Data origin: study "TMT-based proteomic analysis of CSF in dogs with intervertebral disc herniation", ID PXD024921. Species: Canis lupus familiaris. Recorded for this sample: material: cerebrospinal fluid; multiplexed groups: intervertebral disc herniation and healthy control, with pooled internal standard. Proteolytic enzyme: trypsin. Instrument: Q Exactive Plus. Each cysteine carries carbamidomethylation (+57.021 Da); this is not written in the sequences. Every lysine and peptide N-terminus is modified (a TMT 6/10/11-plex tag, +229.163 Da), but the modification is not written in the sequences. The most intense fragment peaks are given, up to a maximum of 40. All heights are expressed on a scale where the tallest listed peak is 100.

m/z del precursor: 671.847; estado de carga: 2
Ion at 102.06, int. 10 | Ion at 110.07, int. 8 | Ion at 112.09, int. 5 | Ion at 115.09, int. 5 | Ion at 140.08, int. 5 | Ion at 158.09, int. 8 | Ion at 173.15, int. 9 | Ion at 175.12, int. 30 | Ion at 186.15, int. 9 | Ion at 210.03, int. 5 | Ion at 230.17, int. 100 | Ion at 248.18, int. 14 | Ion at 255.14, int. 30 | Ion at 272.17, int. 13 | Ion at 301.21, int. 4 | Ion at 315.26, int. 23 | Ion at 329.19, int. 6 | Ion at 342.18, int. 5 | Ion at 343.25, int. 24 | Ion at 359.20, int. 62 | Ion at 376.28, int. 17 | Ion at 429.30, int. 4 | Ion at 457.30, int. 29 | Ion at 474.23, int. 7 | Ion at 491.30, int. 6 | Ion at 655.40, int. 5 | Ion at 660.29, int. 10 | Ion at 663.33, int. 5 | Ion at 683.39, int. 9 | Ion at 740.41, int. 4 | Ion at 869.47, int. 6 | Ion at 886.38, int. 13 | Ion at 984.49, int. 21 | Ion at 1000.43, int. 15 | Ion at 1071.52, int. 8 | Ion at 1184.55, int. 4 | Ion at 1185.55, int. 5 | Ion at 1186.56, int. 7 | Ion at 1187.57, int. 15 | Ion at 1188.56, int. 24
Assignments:
175.12 → y1+ +R
272.17 → y2+ +P
359.20 → y3+ +S
474.23 → y4+ +D
660.29 → y6+ +GE
886.38 → y8+ +PE
1000.43 → y9+ +N
343.25 → b1+ +I
457.30 → b2+ +N
683.39 → b4+ +PE
740.41 → b5+ +G
984.49 → b7+ +ED
1071.52 → b8+ +S
158.09 → y1-NH3+
255.14 → y2-NH3+
342.18 → y3-NH3+
315.26 → a1+
429.30 → a2+
655.40 → a4+
663.33 → p-NH3++
102.06 → E immonium
112.09 → R-NH3 immonium
230.17 → tag ion
Proposed sequence: INPEGEDSPR (confidence 0.99)
Modifications: only the fixed ones
Theoretical neutral mass: 1341.6727 Da
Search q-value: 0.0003
Observed mass: 1341.679 Da